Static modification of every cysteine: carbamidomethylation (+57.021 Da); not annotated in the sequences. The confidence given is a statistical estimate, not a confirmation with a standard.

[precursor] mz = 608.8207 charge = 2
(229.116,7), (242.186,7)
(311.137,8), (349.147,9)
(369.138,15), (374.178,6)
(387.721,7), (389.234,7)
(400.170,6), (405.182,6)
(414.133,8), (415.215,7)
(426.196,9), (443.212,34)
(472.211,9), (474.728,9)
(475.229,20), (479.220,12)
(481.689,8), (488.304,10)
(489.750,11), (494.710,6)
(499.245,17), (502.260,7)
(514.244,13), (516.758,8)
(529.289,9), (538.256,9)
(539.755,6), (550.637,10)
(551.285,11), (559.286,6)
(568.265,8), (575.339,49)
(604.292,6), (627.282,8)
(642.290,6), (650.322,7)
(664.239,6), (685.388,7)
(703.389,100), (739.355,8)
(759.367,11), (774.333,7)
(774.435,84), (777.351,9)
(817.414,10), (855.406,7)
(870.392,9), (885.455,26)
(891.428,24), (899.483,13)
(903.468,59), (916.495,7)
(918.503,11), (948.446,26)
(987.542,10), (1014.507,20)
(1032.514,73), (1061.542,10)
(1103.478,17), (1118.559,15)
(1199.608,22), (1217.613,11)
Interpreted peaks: 389.234 [y3] | 488.304 [y4] | 575.339 [y5] | 703.389 [y7] | 774.435 [y8] | 387.721 [y8++] | 903.468 [y9] | 1032.514 [y10] | 516.758 [y10++] | 443.212 [b4] | 514.244 [b5] | 242.186 [y2-H2O] | 685.388 [y7-H2O] | 885.455 [y9-H2O] | 1014.507 [y10-H2O] | 415.215 [a4] | 229.116 [int. VE]
Best hit: ALEEAGASVELK
Confidence in the match: firm, 99%
Elemental formula: C52H89N13O20 | Cleavages seen: 7 of 11 | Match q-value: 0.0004 | Precursor neutral mass: 1215.627 Da | Residues the ladder does not order: A1-L2, G6-A7, E10-K12
Probably co-isolated: VGIGPGSICTTR, charge 2, m/z 609.31; its peaks: 650.322 [y5] | 891.428 [y8] | 948.446 [y9] | 1118.559 [y11]

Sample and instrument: Protease for the digest: trypsin. Recorded on timsTOF Pro.